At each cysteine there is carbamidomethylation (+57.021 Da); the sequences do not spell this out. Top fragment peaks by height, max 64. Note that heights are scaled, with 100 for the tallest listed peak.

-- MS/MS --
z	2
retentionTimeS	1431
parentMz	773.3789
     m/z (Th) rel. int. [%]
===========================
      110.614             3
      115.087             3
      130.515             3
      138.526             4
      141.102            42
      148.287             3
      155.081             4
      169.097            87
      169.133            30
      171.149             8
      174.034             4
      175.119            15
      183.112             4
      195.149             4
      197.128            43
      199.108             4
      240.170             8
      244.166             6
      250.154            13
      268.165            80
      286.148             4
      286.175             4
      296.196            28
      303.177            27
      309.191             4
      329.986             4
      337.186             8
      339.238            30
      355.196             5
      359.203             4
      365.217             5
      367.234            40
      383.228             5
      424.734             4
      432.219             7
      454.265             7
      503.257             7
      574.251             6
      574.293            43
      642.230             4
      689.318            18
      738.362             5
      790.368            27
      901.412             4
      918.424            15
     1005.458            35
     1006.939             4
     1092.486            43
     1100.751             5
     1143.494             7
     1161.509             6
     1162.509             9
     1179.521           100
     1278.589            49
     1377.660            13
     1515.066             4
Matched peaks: y1 +R (175.119) | y2 +Q (303.177) | y3 +E (432.219) | y4 +A (503.257) | y5 +A (574.293) | y6 +D (689.318) | y7 +T (790.368) | y8 +Q (918.424) | y9 +S (1005.458) | y10 +S (1092.486) | y11 +S (1179.521) | y12 +V (1278.589) | y13 +V (1377.660) | b2 +AP (169.097) | b3 +V (268.165) | b4 +V (367.234) | b5 +S (454.265) | y2-NH3 (286.148) | y11-H2O (1161.509) | b3-H2O (250.154) | a2 (141.102) | a3 (240.170) | a4 (339.238) | internal-PV-CO (169.133) | internal-PV (197.128) | internal-VVS (286.175) | internal-PVV (296.196) | internal-PVVS (383.228)
ID: APVVSSSQTDAAEQR
Confidence in the match: very high
Modified residues: none | Elemental formula: C62H104N20O26 | Precursor error: +0.1 ppm | Matched intensity: 86% | Bonds covered: 13 of 14 | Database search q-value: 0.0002 | Order not fixed by the main ion series: A1-P2

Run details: In terms of species, the sample is from Sparus aurata. Cleavage enzyme: trypsin. Spectra from Q Exactive.